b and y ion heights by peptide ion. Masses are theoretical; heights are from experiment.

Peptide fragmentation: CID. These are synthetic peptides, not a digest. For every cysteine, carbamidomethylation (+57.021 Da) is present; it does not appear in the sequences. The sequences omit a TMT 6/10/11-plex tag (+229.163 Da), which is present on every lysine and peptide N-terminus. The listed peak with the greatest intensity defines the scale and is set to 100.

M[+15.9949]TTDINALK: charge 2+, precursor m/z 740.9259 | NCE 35
376.276 69 y1
377.206 46 b1
478.253 8 b2
489.360 25 y2
502.303 1 y7^2+
560.397 20 y3
579.301 4 b3
674.440 43 y4
694.328 59 b4
787.524 100 y5
807.412 10 b5
902.551 14 y6
921.455 9 b6
992.492 8 b7
1003.599 13 y7
1104.646 15 y8
1105.576 48 b8

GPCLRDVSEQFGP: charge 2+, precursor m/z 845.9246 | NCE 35
287.192 4 b1
320.160 1 y3
448.219 1 y4
464.747 20 b6^2+
514.281 3 b7^2+
544.275 6 b3
557.797 6 b8^2+
622.319 25 b9^2+
657.359 7 b4
664.294 2 y6
686.348 100 b10^2+
759.882 82 b11^2+
763.362 5 y7
788.393 81 b12^2+
813.460 27 b5
928.487 29 b6
1027.556 5 b7
1034.490 4 y9
1114.588 4 b8
1147.574 2 y10
1243.630 12 b9
1307.605 1 y11
1371.689 11 b10
1404.658 7 y12
1518.757 4 b11
1575.779 2 b12

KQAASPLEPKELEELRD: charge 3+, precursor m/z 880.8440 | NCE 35
294.218 1 b1^2+
358.247 4 b2^2+
393.766 5 b3^2+
403.230 22 y3
429.284 9 b4^2+
472.800 15 b5^2+
521.326 5 b6^2+
532.273 14 y4
577.869 18 b7^2+
587.428 15 b1
630.854 4 y8^2+
642.390 35 b8^2+
661.315 11 y5
679.380 100 y9^2+
690.916 3 b9^2+
715.487 14 b2
743.901 15 y10^2+
774.399 23 y6
786.524 12 b3
800.443 8 y11^2+
848.970 96 y12^2+
857.561 19 b4
869.545 7 b10^2+
892.486 5 y13^2+
903.442 5 y7
928.004 8 y14^2+
934.066 28 b11^2+
944.593 26 b5
963.523 9 y15^2+
990.608 9 b12^2+
1027.552 8 y16^2+
1041.646 11 b6
1055.130 43 b13^2+
1119.651 73 b14^2+
1154.730 14 b7
1176.193 16 b15^2+
1260.700 1 y8
1283.772 45 b8
1357.752 24 y9
1486.795 3 y10
1696.932 5 y12
1783.964 1 y13

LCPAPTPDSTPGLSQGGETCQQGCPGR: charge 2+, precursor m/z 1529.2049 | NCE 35
489.224 2 y4
503.285 16 b2
546.245 6 y5
600.338 5 b3
671.375 35 b4
674.304 2 y6
768.428 1 b5
802.362 2 y7
869.475 26 b6
894.891 4 y17^2+
945.415 2 y18^2+
962.393 7 y8
1046.445 1 y20^2+
1063.441 21 y9
1081.555 100 b8
1094.971 8 y21^2+
1168.587 9 b9
1192.483 4 y10
1194.021 8 y23^2+
1229.540 2 y24^2+
1249.505 9 y11
1269.635 34 b10
1278.066 10 y25^2+
1306.526 27 y12
1358.081 7 y26^2+
1366.687 1 b11
1423.709 5 b12
1434.585 8 y13
1536.793 3 b13
1623.825 3 b14
1634.701 5 y15
1691.722 6 y16
1751.884 6 b15
1788.775 78 y17
1808.905 3 b16
1865.927 2 b17
1889.823 8 y18
1976.855 92 y19
1994.969 6 b18

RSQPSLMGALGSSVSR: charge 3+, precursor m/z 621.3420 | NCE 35
193.639 1 b1^2+
237.155 1 b2^2+
262.151 2 y2
296.656 1 y6^2+
301.185 6 b3^2+
349.711 4 b4^2+
353.198 2 y7^2+
361.219 3 y3
386.271 3 b1
393.227 33 b5^2+
448.251 8 y4
449.769 44 b6^2+
473.303 4 b2
482.748 2 y10^2+
515.289 32 b7^2+
535.283 25 y5
539.290 2 y11^2+
543.800 56 b8^2+
579.319 100 b9^2+
582.806 1 y12^2+
592.305 98 y6
601.362 12 b3
635.861 40 b10^2+
664.371 25 b11^2+
698.415 4 b4
705.389 42 y7
707.887 10 b12^2+
738.877 3 y15^2+
751.403 20 b13^2+
776.426 25 y8
785.447 10 b5
800.938 9 b14^2+
833.448 67 y9
844.454 13 b15^2+
898.531 16 b6
964.488 25 y10
1029.571 5 b7
1077.572 6 y11
1086.593 4 b8
1157.630 8 b9
1164.604 1 y12
1261.657 3 y13

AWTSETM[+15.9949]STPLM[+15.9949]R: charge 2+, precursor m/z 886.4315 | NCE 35
301.207 33 b1
487.287 67 b2
532.291 67 y4
588.334 33 b3
804.409 100 b5
905.457 33 b6
968.454 33 y8
1240.572 67 b9
1471.656 33 y12